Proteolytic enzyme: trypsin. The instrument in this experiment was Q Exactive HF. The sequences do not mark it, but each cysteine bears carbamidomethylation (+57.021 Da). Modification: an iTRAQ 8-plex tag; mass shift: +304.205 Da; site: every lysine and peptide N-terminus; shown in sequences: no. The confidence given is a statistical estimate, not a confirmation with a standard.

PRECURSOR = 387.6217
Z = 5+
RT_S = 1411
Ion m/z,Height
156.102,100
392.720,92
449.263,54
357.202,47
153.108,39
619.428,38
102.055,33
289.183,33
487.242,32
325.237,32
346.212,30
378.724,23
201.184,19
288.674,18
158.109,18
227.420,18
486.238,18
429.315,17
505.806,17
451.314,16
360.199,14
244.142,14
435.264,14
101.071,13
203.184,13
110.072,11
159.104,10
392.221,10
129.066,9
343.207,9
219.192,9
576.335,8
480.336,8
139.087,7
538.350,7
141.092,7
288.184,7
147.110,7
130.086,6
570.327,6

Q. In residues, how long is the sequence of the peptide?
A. A total of 11 residues.

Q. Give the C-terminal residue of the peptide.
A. That is lysine (K).

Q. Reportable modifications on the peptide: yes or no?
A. No.

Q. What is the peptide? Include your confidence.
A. RDHALLEEQSK
Estimated probability: 0.99
Next best: nothing close

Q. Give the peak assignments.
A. 451.31 y(1); 538.35 y(2); 576.34 b(2); 288.67 b(2)^2; 357.20 b(3)^2; 392.72 b(4)^2; 449.26 b(5)^2; 505.81 b(6)^2; 570.33 b(7)^2; 101.07 imm. Q; 102.06 imm. E; 110.07 imm. H

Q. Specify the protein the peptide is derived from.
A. Actinin alpha 4 (A0A8C2RD35), residues 593 to 603 (shared; other genes: 3).

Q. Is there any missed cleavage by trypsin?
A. 1 (after R1).

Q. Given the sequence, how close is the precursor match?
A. Against the calculated m/z of 387.6241, the error is -6.3 ppm.